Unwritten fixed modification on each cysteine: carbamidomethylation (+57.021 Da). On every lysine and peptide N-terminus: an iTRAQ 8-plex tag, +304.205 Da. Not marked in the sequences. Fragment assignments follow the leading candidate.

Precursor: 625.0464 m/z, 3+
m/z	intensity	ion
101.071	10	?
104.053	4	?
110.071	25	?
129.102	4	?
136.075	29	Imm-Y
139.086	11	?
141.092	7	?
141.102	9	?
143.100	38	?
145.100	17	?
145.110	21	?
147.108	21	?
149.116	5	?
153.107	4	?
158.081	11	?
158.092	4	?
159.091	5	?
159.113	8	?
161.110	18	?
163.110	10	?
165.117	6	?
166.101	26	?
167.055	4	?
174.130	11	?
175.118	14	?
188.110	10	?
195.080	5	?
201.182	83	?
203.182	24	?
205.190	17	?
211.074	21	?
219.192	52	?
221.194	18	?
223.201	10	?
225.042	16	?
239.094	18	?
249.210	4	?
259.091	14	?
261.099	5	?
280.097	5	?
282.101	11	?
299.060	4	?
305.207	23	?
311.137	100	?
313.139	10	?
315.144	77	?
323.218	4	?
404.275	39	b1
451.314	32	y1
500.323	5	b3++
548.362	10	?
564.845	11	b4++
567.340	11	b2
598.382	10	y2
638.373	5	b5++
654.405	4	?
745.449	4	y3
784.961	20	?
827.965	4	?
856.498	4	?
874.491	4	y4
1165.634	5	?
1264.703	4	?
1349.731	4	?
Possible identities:
- VYKEFFK (fairly confident)
PTMs: only the fixed ones
Monoisotopic mass: 1872.1277 Da
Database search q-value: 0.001
From protein: Annexin (A0A9E8JZ64)
Residues: 144-150
Species: Ctenopharyngodon idella
Observed mass: 1872.117 Da

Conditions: Protease for the digest: trypsin. Which instrument? Q Exactive.